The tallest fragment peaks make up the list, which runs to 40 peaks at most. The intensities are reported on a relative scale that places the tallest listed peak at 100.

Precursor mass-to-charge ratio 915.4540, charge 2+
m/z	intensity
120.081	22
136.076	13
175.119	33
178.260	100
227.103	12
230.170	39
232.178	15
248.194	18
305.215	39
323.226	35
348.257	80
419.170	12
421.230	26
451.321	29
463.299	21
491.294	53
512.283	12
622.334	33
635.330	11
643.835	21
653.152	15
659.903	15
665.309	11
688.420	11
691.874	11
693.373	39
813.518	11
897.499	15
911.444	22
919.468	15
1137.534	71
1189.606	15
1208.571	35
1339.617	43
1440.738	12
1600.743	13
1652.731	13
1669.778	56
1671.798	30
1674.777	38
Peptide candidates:
  (+304.21)-WMAPEVFTQC(+57.02)TR | 0.99
Mass error: +0.5 ppm | Backbone bonds with an ion: 6 of 11 | Organism: Mus musculus | Precursor neutral mass: 1828.893 Da
Annotated peaks: {"1137.534": "y9", "491.294": "b1", "1339.617": "y11", "693.373": "b3", "305.215": "intact tag", "1208.571": "y10", "622.334": "b2", "175.119": "y1", "911.444": "y7", "120.081": "F immonium", "463.299": "a1", "919.468": "b5", "419.170": "y3-NH3", "665.309": "y5"}

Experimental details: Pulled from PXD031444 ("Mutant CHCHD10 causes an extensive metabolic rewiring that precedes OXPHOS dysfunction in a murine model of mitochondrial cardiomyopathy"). This sample is of Mus musculus origin. Sample details: material: heart. The digestion used trypsin. Spectra from Orbitrap Fusion Lumos, fragmentation method HCD.